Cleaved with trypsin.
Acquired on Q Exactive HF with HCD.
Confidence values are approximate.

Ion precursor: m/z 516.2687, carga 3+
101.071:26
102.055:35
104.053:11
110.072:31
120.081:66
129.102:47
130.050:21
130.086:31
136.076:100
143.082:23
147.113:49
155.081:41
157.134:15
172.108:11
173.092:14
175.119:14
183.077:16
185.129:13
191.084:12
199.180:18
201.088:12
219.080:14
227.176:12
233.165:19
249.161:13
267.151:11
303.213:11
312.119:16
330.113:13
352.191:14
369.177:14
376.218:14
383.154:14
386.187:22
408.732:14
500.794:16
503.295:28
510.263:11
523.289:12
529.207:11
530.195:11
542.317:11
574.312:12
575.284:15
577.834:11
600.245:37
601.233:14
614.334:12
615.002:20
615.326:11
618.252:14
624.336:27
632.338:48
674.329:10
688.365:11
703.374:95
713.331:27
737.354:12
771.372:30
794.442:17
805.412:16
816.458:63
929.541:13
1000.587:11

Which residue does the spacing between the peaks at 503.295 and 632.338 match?
Gap: 129.043 | Match: glutamate (E) | Residue mass: 129.043

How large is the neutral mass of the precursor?
First m/z − 1.00728, then × 3: 1545.784 Da.

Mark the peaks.
y1 (147.113), y2 (303.213), y4 (503.295), y5 (632.338), y6 (703.374), y6++ (352.191), y7 (816.458), y7++ (408.732), y8 (929.541), y9 (1000.587), y9++ (500.794), y10++ (574.312), b6 (618.252), y1-H2O (129.102), y1-NH3 (130.086), b2-NH3 (183.077), b3-NH3 (312.119), b4-NH3 (383.154), b5-H2O (529.207), b5-NH3 (530.195), b6-H2O (600.245), b6-NH3 (601.233), b7-H2O (713.331), a1 (101.071), a2 (172.108), precursor-H2O+++ (510.263), internal AL-CO (157.134), internal AE-CO (173.092), internal AL (185.129), internal AM[+15.9949]-CO (191.084), internal LL-CO (199.180), internal AE (201.088), internal AM[+15.9949] (219.080), internal LL (227.176), Imm-E (102.055), Imm-M (104.053)

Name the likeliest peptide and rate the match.
QAEAM[+15.9949]ALLAEAERK
Confidence in the match: 0.99
Next best: none